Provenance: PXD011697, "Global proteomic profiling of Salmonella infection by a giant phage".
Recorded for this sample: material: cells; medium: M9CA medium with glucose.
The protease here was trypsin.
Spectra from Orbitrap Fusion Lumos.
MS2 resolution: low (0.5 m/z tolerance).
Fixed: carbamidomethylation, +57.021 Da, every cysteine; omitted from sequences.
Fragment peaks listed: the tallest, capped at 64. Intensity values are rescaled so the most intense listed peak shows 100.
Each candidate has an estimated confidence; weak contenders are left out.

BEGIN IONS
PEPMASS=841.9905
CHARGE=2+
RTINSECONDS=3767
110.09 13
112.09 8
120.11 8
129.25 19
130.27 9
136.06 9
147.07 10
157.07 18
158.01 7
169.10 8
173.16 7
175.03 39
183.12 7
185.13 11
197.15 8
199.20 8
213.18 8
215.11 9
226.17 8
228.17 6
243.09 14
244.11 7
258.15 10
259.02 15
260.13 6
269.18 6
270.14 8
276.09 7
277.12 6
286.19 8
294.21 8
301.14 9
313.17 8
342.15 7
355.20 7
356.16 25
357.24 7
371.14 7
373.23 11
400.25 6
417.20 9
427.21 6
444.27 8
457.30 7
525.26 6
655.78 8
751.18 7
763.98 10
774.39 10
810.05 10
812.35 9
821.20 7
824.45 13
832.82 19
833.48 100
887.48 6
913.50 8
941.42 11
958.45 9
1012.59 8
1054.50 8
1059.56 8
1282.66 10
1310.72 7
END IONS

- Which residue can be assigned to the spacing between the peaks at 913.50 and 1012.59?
  The residue matching the gap of 99.09 is valine (V), residue mass 99.07.

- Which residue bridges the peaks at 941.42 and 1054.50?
  The separation is 113.08, consistent with leucine or isoleucine (L/I) at residue mass 113.08.

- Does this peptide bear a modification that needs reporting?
  The answer is no.

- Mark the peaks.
    175.03 y1 +R
  276.09 y2 +T
  373.23 y3 +P
  444.27 y4 +A
  941.42 y10
  1054.50 y11 +L
  763.98 y15^2
  913.50 b9
  457.30 b9^2
  1012.59 b10 +V
  1310.72 b13 +INA
  157.07 y1-18
  258.15 y2-18
  259.02 y2-17
  355.20 y3-18
  356.16 y3-17
  427.21 y4-17
  226.17 a2
  1282.66 a13
  832.82 p-18^2
  136.06 imm Y
  357.24 y3-17+i

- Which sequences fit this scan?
  RPVLYLGGGVINAPTR, 0.99

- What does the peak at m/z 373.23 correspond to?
  The peak at m/z 373.23 is assigned to y3, which represents the last 3 residues (PTR), charge 1+.

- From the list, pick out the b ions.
  b9, b10 and b13.

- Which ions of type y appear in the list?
  y1, y2, y3, y4, y10, y11 and y15.